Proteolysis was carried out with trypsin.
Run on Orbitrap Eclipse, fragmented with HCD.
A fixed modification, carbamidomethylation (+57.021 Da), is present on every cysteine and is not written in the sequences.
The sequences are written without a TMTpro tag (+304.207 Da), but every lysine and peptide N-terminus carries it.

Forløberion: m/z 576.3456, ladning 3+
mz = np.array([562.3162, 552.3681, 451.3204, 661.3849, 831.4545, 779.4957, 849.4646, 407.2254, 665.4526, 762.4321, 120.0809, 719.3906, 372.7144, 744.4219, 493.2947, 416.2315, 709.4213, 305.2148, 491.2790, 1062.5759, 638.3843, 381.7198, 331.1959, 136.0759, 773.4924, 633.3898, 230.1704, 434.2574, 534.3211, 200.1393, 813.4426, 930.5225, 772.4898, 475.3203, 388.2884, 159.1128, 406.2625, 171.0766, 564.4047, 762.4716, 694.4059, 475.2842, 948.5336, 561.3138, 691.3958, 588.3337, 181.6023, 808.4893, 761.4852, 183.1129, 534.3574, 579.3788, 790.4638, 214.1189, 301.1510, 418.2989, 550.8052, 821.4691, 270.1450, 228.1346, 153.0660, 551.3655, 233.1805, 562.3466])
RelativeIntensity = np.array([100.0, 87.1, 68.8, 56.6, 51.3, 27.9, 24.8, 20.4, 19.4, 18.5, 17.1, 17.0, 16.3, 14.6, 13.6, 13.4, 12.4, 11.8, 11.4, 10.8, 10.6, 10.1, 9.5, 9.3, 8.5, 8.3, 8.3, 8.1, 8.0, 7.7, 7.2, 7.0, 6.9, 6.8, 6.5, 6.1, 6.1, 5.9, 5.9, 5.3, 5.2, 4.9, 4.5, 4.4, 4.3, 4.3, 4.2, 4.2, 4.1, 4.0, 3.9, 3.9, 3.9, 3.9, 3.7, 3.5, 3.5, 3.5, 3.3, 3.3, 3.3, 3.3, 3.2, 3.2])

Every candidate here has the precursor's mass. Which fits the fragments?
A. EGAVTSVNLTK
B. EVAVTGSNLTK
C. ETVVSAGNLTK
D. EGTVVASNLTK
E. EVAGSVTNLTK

Choose A, EGAVTSVNLTK. b and y ion matches: 12 for A, 8 for B, 7 for C, 10 for D and 9 for E.

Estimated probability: 99%
Labelled peaks: y_1 at 451.3204; y_2 at 552.3681; y_3 at 665.4526; y_4 at 779.4957; b_1 at 434.2574; b_2 at 491.2790; b_3 at 562.3162; b_4 at 661.3849; b_5 at 762.4321; b_6 at 849.4646; b_7 at 948.5336; b_8 at 1062.5759; y_2-H2O at 534.3574; y_4-H2O at 761.4852; y_4-NH3 at 762.4716; y_10-H2O²⁺ at 638.3843; b_5-H2O at 744.4219; b_6-H2O at 831.4545; b_7-H2O at 930.5225; a_1 at 406.2625; a_3 at 534.3211; a_4 at 633.3898; a_6 at 821.4691; internal NL-CO at 200.1393; internal VN at 214.1189; internal NL at 228.1346; internal SVN at 301.1510; intact tag at 305.2148